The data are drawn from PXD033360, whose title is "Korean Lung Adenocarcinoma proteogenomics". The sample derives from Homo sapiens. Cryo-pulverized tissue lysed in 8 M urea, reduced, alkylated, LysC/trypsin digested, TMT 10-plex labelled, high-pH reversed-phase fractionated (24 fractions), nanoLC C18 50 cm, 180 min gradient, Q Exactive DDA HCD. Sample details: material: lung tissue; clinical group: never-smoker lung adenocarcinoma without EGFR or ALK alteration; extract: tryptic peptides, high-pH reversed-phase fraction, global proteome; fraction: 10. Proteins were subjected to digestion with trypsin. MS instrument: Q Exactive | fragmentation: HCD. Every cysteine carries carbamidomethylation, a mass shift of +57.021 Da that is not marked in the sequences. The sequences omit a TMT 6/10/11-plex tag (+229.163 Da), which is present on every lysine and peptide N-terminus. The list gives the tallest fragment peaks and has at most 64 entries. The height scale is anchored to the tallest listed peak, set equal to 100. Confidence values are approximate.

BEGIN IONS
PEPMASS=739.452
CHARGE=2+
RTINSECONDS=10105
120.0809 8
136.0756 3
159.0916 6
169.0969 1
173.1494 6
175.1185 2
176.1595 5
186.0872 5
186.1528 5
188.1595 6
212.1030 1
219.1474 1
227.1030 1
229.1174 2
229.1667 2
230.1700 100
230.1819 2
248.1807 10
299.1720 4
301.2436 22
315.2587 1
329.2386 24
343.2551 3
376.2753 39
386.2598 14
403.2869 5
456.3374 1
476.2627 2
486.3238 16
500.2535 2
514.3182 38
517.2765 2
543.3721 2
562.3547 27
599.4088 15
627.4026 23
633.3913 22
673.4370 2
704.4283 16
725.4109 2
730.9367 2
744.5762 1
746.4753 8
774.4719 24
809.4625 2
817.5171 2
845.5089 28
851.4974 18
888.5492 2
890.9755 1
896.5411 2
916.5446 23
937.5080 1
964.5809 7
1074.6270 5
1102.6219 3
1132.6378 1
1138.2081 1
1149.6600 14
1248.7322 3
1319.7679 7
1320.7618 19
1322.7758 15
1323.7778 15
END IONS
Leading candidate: VGQLFAAWK
How sure: highly likely
Other candidates: VGQIFAAWK [less likely]
The sequence fits with Ile and with Leu.
Mods: only the fixed ones; Formula: C66[13C]8H114N14[15N]2O15; Calculated monoisotopic mass: 1476.8859 Da; Bonds covered: 8 of 8; Order taken from the database: none
Labelled peaks (first sequence):
376.2753 → y1 +K
562.3547 → y2 +W
633.3913 → y3 +A
704.4283 → y4 +A
851.4974 → y5 +F
964.5809 → y6 +L
1149.6600 → y8 +GQ
329.2386 → b1 +V
386.2598 → b2 +G
514.3182 → b3 +Q
627.4026 → b4 +L
774.4719 → b5 +F
845.5089 → b6 +A
916.5446 → b7 +A
1102.6219 → b8 +W
1132.6378 → y8-NH3
301.2436 → a1
486.3238 → a3
599.4088 → a4
746.4753 → a5
817.5171 → a6
888.5492 → a7
1074.6270 → a8
730.9367 → parent-NH3++
186.0872 → int. GQ
299.1720 → int. GQL
120.0809 → imm F
159.0916 → imm W
230.1700 → cleaved tag